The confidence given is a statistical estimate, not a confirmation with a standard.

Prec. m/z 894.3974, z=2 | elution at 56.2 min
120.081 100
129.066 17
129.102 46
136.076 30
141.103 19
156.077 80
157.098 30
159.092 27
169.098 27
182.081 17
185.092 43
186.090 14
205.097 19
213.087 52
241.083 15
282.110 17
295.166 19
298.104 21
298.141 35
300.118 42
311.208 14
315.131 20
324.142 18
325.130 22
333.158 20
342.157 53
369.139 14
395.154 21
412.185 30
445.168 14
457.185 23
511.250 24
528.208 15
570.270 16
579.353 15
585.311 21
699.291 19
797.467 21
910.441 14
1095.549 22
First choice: FGQEGAADLAEELDWH - 0.85
PTMs: none
Molecular formula: C79H110N20O28
Protein: Uncharacterized protein (CNMCM8927_005679, A0AAN5YRC4)
Cleavage: one end was not made by the enzyme
Peaks accounted for:
120.081 100 F immonium
129.066 17 ?
129.102 46 ?
136.076 30 ?
141.103 19 ?
156.077 80 y1+
157.098 30 ?
159.092 27 W immonium
169.098 27 ?
182.081 17 ?
185.092 43 ?
186.090 14 ?
205.097 19 b2+
213.087 52 ?
241.083 15 ?
282.110 17 ?
295.166 19 ?
298.104 21 ?
298.141 35 ?
300.118 42 ?
311.208 14 ?
315.131 20 int GQE
324.142 18 ?
325.130 22 ?
333.158 20 b3+
342.157 53 y2+
369.139 14 ?
395.154 21 ?
412.185 30 ?
445.168 14 b4-NH3+
457.185 23 y3+
511.250 24 ?
528.208 15 ?
570.270 16 y4+
579.353 15 ?
585.311 21 ?
699.291 19 ?
797.467 21 ?
910.441 14 ?
1095.549 22 ?

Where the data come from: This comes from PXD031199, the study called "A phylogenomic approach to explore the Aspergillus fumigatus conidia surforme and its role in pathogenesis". Experimental condition: material: conidial surface peptides (trypsin shaving); medium: potato dextrose agar. Enzymatic digestion was performed using trypsin. Instrument of acquisition: Q Exactive HF.